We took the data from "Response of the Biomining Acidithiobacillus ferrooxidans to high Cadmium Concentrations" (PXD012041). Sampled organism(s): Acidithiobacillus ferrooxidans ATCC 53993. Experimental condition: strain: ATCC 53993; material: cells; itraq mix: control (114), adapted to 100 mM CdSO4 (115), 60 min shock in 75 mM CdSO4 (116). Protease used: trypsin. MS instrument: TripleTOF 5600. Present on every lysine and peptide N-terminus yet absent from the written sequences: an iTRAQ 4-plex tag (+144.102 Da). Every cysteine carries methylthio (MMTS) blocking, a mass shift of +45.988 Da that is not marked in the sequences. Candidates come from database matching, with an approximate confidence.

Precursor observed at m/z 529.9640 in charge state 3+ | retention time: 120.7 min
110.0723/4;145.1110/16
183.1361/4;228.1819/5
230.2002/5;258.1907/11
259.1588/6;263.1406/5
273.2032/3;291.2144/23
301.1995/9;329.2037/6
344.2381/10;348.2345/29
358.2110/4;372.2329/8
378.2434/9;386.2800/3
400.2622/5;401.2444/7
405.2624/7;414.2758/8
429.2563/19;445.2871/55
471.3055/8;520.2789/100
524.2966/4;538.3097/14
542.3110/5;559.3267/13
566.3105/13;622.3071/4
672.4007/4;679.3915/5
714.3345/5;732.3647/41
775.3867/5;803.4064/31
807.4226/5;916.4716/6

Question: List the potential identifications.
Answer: {"IFDPDAILNPGK": "firm"}

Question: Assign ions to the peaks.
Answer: a1 at 230.2002, b1 at 258.1907, y1-H2O at 273.2032, y1 at 291.2144, y2 at 348.2345, b2 at 405.2624, y3 at 445.2871, b3 at 520.2789, parent-NH3^3 at 524.2966, y4-NH3 at 542.3110, y4 at 559.3267, y5 at 672.4007, b5 at 732.3647, b6 at 803.4064, b7 at 916.4716

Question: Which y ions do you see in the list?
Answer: y1, y2, y3, y4 and y5.

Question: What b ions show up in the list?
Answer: b1, b2, b3, b5, b6 and b7.

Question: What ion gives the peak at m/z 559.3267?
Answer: That's y4 at m/z 559.3267, in other words the last 4 residues (NPGK), charge 1+.

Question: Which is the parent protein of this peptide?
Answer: FAD-binding protein (DN052_07500, A0A2W1KU25), residues 445 to 456.